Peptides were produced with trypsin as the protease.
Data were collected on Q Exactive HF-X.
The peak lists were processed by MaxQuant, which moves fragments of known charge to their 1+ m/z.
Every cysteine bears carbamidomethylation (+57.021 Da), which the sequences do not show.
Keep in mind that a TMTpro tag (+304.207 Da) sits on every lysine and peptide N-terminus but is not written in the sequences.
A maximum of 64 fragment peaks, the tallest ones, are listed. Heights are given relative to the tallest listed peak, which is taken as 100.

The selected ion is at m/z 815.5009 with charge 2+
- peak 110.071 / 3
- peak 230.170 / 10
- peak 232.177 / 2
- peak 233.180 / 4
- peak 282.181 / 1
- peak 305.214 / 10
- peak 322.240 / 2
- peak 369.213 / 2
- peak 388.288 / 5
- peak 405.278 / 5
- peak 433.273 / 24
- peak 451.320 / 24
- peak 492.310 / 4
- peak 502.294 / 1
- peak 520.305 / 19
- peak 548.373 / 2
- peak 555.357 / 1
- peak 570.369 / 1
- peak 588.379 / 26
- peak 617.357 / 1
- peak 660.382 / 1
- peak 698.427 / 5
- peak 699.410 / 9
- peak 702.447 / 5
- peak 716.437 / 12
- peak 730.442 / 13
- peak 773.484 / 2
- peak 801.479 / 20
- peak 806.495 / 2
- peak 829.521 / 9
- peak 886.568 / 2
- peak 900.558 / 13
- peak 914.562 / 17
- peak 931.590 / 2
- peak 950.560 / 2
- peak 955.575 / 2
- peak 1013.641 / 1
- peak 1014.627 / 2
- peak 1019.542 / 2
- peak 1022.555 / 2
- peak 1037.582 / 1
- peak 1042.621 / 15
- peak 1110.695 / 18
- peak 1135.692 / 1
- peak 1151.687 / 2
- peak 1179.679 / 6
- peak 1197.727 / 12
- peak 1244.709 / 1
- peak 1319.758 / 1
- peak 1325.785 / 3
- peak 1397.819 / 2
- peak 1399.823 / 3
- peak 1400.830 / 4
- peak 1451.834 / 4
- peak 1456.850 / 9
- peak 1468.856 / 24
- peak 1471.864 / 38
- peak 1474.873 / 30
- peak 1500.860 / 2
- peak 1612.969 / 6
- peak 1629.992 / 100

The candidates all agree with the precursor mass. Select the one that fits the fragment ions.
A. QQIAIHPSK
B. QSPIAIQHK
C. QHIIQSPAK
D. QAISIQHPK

Option B.

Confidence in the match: 99%
Ions assigned: y1 (451.320); y2 (588.379); y3 (716.437); y4 (829.521); y5 (900.558); y6 (1013.641); y7 (1110.695); y8 (1197.727); b1 (433.273); b2 (520.305); b3 (617.357); b4 (730.442); b5 (801.479); b6 (914.562); b7 (1042.621); b8 (1179.679); y2-18 (570.369); y3-18 (698.427); y3-17 (699.410); b2-18 (502.294); a1 (405.278); a2 (492.310); a4 (702.447); a5 (773.484); a6 (886.568); a7 (1014.627); a8 (1151.687); p-18^2+ (806.495); p (1629.992); PIA internal (282.181); SPIA internal (369.213); PIAIQH internal (660.382); Imm-H (110.071); whole tag (305.214)